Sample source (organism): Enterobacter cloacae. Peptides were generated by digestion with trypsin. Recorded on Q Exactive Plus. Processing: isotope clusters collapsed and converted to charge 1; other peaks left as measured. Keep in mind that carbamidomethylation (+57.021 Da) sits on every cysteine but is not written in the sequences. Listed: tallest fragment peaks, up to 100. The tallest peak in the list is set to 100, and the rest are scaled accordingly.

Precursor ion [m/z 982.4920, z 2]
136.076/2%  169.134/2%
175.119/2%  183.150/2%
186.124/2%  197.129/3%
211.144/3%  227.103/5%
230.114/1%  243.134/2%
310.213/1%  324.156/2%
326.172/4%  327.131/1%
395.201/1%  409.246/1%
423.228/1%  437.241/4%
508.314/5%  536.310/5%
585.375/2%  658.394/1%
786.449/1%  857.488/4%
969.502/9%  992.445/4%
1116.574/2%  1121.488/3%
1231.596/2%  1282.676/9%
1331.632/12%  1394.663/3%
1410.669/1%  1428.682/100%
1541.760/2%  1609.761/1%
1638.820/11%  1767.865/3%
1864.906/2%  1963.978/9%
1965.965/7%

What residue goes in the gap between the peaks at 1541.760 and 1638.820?
The match is proline (P): gap 97.060, residue mass 97.053.

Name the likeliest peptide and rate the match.
VPEPLPPLEGYTFEGYR
Probability correct: 0.99

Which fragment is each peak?
136.076 = imm. Y, 169.134 = a2, 175.119 = y1, 183.150 = PL-28 internal, 197.129 = b2, 211.144 = PL internal, 227.103 = PE internal, 243.134 = LE internal, 324.156 = PEP internal, 326.172 = b3, 395.201 = y3, 423.228 = b4, 437.241 = PEPL internal, 508.314 = a5, 536.310 = b5, 992.445 = y8, 1121.488 = y9, 1331.632 = y11, 1410.669 = y12-18, 1428.682 = y12, 1541.760 = y13, 1638.820 = y14, 1767.865 = y15, 1864.906 = y16, 1963.978 = parent